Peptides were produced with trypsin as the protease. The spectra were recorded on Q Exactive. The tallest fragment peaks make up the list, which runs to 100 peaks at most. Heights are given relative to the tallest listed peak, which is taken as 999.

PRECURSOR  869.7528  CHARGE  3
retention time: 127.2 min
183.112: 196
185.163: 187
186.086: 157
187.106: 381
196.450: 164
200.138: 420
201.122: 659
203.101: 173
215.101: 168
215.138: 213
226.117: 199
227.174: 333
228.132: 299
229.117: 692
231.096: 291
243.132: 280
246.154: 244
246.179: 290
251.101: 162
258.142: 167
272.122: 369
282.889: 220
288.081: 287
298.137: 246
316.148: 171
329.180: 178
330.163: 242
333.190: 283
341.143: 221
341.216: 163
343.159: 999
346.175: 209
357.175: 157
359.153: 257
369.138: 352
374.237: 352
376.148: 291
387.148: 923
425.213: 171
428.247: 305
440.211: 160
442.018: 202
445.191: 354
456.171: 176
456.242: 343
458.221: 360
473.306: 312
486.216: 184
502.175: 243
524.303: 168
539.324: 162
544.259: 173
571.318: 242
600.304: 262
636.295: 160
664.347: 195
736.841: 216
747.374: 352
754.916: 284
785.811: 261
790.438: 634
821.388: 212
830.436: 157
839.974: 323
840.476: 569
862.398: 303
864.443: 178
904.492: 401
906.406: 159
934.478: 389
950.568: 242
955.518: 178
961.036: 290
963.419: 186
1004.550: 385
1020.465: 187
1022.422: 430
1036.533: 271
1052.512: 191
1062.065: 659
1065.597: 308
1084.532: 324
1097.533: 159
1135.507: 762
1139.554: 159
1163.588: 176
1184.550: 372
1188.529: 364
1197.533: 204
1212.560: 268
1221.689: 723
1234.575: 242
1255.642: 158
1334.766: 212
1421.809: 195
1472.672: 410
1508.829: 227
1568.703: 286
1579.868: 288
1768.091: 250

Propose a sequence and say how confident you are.
VENILLNDQGNYVLC[Carbamidomethyl]DFGSATHK [99%]

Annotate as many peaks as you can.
{"600.304": "y(6)", "747.374": "y(7)", "862.398": "y(8)", "1022.422": "y(9)", "1135.507": "y(10)", "1234.575": "y(11)", "1568.703": "y(14)", "906.406": "y(16)++", "963.419": "y(17)++", "229.117": "b(2)", "343.159": "b(3)", "456.242": "b(4)", "201.122": "a(2)", "428.247": "a(4)"}

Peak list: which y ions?
y6, y7, y8, y9, y10, y11, y14, y16 and y17.

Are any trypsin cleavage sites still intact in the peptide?
No missed cleavages.

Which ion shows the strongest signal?
m/z 343.159 is identified as b(3), representing the first 3 residues (VEN), charge 1+.